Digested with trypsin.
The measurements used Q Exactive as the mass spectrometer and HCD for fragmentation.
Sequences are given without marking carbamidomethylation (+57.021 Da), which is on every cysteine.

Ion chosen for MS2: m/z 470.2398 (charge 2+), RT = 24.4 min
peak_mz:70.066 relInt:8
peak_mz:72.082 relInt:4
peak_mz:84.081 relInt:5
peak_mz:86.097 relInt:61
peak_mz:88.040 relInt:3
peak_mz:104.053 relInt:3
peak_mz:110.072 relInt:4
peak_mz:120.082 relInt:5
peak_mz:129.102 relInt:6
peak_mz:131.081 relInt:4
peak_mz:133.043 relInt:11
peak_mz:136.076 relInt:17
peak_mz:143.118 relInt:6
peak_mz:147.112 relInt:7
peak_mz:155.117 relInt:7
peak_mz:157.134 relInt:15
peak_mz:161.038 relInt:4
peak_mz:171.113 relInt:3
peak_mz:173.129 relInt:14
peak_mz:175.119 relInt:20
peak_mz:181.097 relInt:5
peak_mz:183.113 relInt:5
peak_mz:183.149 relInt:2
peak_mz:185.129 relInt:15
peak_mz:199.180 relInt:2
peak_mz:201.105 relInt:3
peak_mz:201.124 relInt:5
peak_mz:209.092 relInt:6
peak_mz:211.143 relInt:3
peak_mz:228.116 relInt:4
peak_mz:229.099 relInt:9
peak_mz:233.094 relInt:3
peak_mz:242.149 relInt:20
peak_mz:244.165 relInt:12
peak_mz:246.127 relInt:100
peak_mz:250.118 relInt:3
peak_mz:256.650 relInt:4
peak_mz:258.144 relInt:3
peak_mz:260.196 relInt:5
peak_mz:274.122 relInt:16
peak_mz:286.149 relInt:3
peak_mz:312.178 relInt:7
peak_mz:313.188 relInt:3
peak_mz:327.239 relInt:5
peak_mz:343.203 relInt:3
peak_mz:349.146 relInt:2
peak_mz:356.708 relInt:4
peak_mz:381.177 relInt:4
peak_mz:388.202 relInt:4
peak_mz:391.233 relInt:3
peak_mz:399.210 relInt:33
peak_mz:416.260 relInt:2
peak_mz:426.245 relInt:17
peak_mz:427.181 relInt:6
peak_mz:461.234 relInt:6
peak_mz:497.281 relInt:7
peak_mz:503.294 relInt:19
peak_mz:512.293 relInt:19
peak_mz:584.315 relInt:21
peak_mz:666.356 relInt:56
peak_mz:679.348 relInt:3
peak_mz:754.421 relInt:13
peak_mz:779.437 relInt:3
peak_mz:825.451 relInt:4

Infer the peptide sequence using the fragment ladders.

The precursor has m/z 470.2398 and charge 2+, which gives a neutral mass of 938.465 Da.

Here is the y series, read from the C-terminus and starting from water plus a proton (19.018):
y1 175.119: +156.101 = R
y3 416.260: +241.141 = a gap consistent with L/I + Q
y4 503.294: +87.034 = S
y5 666.356: +163.062 = Y
y6 779.437: +113.081 = L/I
Intact peptide (MH+) less the final y ion: 160.04 = C(+57.02)

Partial sequence: CLYS[gap 241.141]R. Mass does not tell L from I, so L stands for either.

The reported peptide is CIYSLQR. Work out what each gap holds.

LQ accounts for the 241.141 gap (calc. 241.143).
Total: 938.464 Da calculated, 938.465 Da from the precursor.

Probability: 0.99
Peak labels: 175.119 (y1+), 416.260 (y3+), 503.294 (y4+), 666.356 (y5+), 779.437 (y6+), 274.122 (b2+), 286.149 (y2-NH3+), 133.043 (a1+), 246.127 (a2+), 461.234 (p-H2O++), 173.129 (int SL-CO), 183.113 (int SL-H2O), 201.124 (int SL), 242.149 (int LQ), 86.097 (imm L/I), 136.076 (imm Y)